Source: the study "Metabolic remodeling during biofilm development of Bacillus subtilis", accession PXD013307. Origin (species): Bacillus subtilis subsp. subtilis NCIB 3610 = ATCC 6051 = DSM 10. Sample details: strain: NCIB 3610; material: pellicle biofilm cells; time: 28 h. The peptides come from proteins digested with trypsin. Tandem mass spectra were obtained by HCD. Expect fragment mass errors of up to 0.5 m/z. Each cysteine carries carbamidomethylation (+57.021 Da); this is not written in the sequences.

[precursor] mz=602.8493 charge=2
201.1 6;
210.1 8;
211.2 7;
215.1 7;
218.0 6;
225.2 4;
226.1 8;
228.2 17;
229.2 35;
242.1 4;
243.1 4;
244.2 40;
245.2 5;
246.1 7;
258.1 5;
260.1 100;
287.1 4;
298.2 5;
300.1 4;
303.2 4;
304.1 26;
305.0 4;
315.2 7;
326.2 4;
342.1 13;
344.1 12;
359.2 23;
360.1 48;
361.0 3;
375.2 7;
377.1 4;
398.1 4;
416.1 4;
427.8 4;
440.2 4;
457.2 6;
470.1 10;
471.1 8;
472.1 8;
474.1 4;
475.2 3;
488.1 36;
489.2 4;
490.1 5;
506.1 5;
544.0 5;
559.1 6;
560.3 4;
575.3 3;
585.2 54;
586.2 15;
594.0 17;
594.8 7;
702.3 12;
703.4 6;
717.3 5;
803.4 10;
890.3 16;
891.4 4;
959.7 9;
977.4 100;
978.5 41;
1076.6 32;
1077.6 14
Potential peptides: {"KVSSTTIQGGVK": 0.99}
Cleavages seen: 9 of 11
Source protein: Alkaline phosphatase D (phoD, P42251)
Protein positions: 542-553
Identified fragments: 246.1 is y2 | 303.2 is y3 | 360.1 is y4 | 488.1 is y5 | 702.3 is y7 | 803.4 is y8 | 890.3 is y9 | 977.4 is y10 | 1076.6 is y11 | 228.2 is b2 | 315.2 is b3 | 717.3 is b7 | 359.2 is b7++ | 342.1 is y4-H2O | 470.1 is y5-H2O | 210.1 is b2-H2O | 298.2 is b3-NH3 | 287.1 is a3 | 594.0 is prec-H2O++ | 361.0 is y4 M+1 | 703.4 is y7 M+1 | 891.4 is y9 M+1 | 978.5 is y10 M+1 | 1077.6 is y11 M+1